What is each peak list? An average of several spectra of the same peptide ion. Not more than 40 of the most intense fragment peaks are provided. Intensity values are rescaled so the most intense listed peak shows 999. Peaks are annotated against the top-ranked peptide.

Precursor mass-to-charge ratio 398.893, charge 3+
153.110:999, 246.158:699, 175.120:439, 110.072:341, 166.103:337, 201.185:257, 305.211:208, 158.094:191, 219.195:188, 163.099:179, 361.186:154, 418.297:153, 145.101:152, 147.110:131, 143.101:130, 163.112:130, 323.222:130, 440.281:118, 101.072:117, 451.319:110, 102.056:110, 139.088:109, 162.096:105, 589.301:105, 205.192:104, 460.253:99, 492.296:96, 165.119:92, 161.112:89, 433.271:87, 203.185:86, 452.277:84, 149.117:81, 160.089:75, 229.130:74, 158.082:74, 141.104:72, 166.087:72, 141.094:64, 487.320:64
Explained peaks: 102.056 (imm E), 158.094 (y1-NH3), 175.120 (y1), 229.130 (y2-NH3), 246.158 (y2), 305.211 (tag ion), 361.186 (y3), 418.297 (b1), 460.253 (y4), 487.320 (b2-H2O), 589.301 (y5)
Proposed sequence: [iTRAQ8plex]-ISTEVDAR
Assignment confidence: very high, 99%
Theoretical neutral mass: 1193.6559 Da
Share of listed intensity explained: 33%
Protein: Transaldolase B (talB, P0A870)
Residues: 93-100
Organism: Escherichia coli

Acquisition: Sample organism: Escherichia coli. Dissociation method: HCD.